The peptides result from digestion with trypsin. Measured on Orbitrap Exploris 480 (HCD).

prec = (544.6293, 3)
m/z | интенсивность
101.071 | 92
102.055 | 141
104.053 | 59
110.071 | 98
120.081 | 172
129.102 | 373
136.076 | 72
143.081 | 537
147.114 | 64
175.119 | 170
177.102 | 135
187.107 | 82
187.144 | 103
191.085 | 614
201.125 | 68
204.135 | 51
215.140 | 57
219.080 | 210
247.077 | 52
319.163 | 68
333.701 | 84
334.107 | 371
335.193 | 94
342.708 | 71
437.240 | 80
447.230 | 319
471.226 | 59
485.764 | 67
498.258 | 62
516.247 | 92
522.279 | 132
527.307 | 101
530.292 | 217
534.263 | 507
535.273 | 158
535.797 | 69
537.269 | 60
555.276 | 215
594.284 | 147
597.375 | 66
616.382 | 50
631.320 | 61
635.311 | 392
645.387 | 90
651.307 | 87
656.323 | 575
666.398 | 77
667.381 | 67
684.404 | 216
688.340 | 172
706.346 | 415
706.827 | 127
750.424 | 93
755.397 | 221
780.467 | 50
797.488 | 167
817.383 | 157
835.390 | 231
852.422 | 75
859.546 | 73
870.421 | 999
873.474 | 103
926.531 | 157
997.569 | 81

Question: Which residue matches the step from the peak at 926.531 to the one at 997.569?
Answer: With a residue mass of 71.037, alanine (A) matches the gap of 71.038.

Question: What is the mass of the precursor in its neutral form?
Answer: Take the m/z, subtract 1.00728, multiply what remains by 3, and you get 1630.866 Da.

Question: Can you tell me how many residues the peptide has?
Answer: A total of 15 residues.

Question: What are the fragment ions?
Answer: y1 +R at 175.119, y4 +GNT at 447.230, y5 +S at 534.263, y6 +T at 635.311, y7 +A at 706.346, y8 +E at 835.390, b5 at 597.375, b6 +S at 684.404, b6++ at 342.708, b7 +L at 797.488, b8 +E at 926.531, b9 +A at 997.569, y5-H2O at 516.247, y7-H2O at 688.340, y8-H2O at 817.383, b6-H2O at 666.398, b6-NH3 at 667.381, b6-H2O++ at 333.701, b7-NH3 at 780.467, imm. Q at 101.071, imm. E at 102.055

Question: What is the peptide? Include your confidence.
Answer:
  KLLQNSLEATSGNTR, 0.99
Likely interfering peptide: SMDVTGYSTK, 2+, precursor 544.75. Ions: y1 at 147.114, b2 at 219.080, b3 at 334.107, y3 at 335.193, y4 at 498.258, y5 at 555.276, y6 at 656.323, y7 at 755.397, y8 at 870.421